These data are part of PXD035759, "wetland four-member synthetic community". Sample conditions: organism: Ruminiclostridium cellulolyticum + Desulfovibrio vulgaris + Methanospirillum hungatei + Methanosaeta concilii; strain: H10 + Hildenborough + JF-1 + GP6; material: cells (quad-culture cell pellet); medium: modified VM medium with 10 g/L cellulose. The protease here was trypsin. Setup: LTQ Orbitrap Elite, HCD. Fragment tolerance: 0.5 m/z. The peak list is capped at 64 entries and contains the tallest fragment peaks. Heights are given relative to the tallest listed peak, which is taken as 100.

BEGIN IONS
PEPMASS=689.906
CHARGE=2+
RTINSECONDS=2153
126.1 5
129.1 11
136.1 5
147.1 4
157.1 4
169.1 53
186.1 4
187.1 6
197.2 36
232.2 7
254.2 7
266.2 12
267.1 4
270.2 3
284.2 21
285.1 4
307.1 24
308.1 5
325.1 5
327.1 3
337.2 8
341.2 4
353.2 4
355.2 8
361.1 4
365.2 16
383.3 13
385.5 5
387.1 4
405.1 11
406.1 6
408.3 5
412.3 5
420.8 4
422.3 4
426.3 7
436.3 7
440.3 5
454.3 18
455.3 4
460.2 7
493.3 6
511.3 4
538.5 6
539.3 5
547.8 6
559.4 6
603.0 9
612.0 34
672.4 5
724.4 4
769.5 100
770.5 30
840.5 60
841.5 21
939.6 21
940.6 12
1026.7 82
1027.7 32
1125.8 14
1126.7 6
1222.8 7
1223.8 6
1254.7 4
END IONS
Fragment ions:
* 232.2 = y2
* 361.1 = y3
* 460.2 = y4
* 559.4 = y5
* 672.4 = y6
* 769.5 = y7
* 385.5 = y7++
* 840.5 = y8
* 420.8 = y8++
* 939.6 = y9
* 1026.7 = y10
* 1125.8 = y11
* 1222.8 = y12
* 612.0 = y12++
* 254.2 = b3
* 353.2 = b4
* 440.3 = b5
* 539.3 = b6
* 603.0 = y12-H2O++
* 422.3 = b5-H2O
* 129.1 = a2
* 412.3 = a5
* 511.3 = a6
* 770.5 = y7 isotope
* 841.5 = y8 isotope
* 940.6 = y9 isotope
* 1027.7 = y10 isotope
* 1126.7 = y11 isotope
* 1223.8 = y12 isotope
Match: GVPVSVAPIVVEGR (prob. 99%)
Chemical formula: C62H107N17O18 | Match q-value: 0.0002 | Source protein: DUF2111 domain-containing protein (MCON_3353, F4BV37) | Protein's organism: Methanothrix soehngenii | Precursor neutral mass: 1377.797 Da